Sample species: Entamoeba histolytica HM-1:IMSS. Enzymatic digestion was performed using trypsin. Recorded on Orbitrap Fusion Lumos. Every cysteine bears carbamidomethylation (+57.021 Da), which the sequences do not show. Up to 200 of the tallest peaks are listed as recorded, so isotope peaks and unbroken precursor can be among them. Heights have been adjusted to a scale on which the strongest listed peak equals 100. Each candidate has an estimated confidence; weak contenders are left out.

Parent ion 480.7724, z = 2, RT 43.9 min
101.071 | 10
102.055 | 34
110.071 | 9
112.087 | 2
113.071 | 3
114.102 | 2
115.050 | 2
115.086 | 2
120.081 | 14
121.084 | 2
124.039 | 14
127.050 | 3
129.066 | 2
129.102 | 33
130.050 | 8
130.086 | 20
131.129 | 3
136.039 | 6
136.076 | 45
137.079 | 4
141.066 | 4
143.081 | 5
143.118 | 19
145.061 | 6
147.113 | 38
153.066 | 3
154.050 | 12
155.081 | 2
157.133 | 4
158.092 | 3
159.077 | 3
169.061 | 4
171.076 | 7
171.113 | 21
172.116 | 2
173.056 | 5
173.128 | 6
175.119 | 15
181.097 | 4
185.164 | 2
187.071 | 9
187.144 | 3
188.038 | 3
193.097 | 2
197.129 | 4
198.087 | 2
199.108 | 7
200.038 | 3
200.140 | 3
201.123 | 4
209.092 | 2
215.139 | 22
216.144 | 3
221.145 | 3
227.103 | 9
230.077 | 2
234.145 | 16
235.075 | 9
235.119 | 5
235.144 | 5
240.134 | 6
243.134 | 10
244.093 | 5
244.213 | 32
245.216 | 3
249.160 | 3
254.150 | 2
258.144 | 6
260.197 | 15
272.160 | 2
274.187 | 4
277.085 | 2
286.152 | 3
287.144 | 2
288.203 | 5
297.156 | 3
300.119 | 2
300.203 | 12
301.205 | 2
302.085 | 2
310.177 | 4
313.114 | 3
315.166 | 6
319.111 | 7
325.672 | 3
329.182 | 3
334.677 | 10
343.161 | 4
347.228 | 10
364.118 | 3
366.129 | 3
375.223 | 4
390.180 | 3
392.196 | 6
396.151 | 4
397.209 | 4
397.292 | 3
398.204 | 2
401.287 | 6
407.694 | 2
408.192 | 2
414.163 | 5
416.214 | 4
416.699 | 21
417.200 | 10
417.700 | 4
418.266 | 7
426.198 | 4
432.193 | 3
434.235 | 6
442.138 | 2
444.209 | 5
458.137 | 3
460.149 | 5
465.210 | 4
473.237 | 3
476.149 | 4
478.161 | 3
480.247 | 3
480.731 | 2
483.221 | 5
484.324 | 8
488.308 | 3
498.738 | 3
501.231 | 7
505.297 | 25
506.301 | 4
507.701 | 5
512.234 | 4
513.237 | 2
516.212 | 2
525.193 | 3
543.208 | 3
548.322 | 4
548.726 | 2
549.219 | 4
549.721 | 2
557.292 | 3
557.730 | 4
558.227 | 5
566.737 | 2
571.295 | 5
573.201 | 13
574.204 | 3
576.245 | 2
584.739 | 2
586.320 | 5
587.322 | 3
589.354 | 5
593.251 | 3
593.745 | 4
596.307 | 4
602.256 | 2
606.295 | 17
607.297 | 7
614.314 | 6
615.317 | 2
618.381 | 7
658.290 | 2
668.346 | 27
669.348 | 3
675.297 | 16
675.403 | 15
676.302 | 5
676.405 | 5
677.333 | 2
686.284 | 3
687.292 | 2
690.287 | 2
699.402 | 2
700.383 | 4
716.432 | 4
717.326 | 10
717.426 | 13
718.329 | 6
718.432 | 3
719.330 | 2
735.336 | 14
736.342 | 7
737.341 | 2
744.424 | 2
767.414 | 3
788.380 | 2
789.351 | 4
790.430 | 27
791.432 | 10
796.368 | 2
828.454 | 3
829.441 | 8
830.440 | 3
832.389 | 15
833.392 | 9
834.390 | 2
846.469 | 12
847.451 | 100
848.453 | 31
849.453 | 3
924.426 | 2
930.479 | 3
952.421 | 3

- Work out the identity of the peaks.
  847.451: y9, 147.113: y1, 129.102: y1-H2O, 848.453: y9 13C, 790.430: y8, 505.297: y5, 171.113: b2, 130.086: y1-NH3, 143.118: a2, 234.145: y2, 675.403: y7, 347.228: y3, 791.432: y8 13C, 829.441: y9-H2O, 618.381: y6, 418.266: y4, 258.144: a3, 614.314: b7, 315.166: a4, 586.320: a7, 676.405: y7 13C, 506.301: y5 13C, 343.161: b4, 596.307: b7-H2O, 849.453: y9 13C2, 587.322: a7 13C, 830.440: y9-H2O 13C, 329.182: GISA internal, 230.077: GN(deam)G internal, 272.160: ISA internal, 615.317: b7 13C, 172.116: b2 13C, 254.150: ISA-H2O internal

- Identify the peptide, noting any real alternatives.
  IGN(deam)GISAISK - high, 99%

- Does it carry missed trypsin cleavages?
  There are none.